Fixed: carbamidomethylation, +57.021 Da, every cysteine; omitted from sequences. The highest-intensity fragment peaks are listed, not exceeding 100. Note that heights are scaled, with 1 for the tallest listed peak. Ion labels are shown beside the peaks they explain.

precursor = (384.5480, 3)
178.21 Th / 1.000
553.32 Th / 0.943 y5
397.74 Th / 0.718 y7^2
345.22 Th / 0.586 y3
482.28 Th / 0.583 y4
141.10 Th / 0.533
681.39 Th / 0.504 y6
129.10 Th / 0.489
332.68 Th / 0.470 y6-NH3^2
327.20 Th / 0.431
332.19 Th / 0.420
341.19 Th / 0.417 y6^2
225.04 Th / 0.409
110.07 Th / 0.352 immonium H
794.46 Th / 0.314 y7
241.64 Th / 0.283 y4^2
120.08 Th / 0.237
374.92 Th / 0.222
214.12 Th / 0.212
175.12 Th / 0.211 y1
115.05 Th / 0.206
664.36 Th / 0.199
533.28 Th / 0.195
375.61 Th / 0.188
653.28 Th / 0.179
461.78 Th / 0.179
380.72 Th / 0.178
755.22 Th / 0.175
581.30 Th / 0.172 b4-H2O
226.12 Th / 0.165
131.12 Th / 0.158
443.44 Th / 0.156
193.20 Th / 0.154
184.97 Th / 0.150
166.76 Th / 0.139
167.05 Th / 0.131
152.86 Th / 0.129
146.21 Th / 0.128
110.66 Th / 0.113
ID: DK(+114.04)LQAHGIR (0.99)
Modifications: a diglycine remnant of ubiquitin on K2 | Monoisotopic mass: 1150.6207 Da | Precursor mass error: +1.3 ppm | Precursor neutral mass: 1150.622 Da | Order taken from the database: D1-K2, G7-I8

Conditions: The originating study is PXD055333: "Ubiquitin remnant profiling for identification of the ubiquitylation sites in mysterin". This sample is of Homo sapiens origin. Recorded for this sample: strain: HEK293T; material: cells; extract: K-ε-GG ubiquitin remnant peptide enrichment. The proteins had been digested by trypsin. Tandem mass spectra were obtained on Orbitrap Fusion Lumos by means of HCD fragmentation.